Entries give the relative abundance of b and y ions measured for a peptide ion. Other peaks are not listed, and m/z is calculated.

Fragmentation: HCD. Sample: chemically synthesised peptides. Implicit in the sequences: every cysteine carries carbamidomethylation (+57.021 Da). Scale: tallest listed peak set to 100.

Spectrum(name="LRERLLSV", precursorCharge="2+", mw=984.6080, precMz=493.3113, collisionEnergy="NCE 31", mz_values=[118.09, 205.12, 270.19, 278.17, 334.71, 391.26, 399.24, 434.77, 436.77, 587.39, 716.43], intensity_values=[39, 100, 16, 32, 16, 26, 14, 38, 19, 25, 71], ion=["y1", "y2", "b2", "b4++", "b5++", "b6++", "b3", "b7++", "y7++", "y5", "y6"])

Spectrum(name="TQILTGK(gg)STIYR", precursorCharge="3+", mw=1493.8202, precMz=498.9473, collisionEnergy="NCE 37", mz_values=[175.12, 230.11, 338.18, 343.20, 441.25, 451.27, 456.28, 469.76, 520.28, 552.31, 576.82, 639.35, 881.48, 938.51, 1039.55, 1152.64], intensity_values=[21, 74, 23, 15, 7, 22, 1, 3, 6, 33, 2, 100, 14, 30, 39, 7], ion=["y1", "b2", "y2", "b3", "y6++", "y3", "b4", "y7++", "y8++", "y4", "y9++", "y5", "y6", "y7", "y8", "y9"])

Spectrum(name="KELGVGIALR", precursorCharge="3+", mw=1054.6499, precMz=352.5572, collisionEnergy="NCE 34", mz_values=[175.12, 180.12, 258.14, 288.20, 359.24, 371.23, 428.25, 464.28, 472.32, 527.32, 529.35, 584.34], intensity_values=[51, 2, 6, 24, 100, 4, 26, 2, 10, 4, 29, 11], ion=["y1", "y3++", "b2", "y2", "y3", "b3", "b4", "y9++", "y4", "b5", "y5", "b6"])

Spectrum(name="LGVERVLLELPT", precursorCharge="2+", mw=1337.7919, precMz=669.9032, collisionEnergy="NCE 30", mz_values=[217.12, 330.20, 384.24, 440.78, 505.31, 561.85, 654.39, 767.48, 880.56, 1009.60, 1122.69], intensity_values=[100, 9, 1, 2, 7, 1, 2, 6, 6, 35, 52], ion=["y2", "y3", "b7++", "b8++", "b9++", "b10++", "b6", "b7", "b8", "b9", "b10"])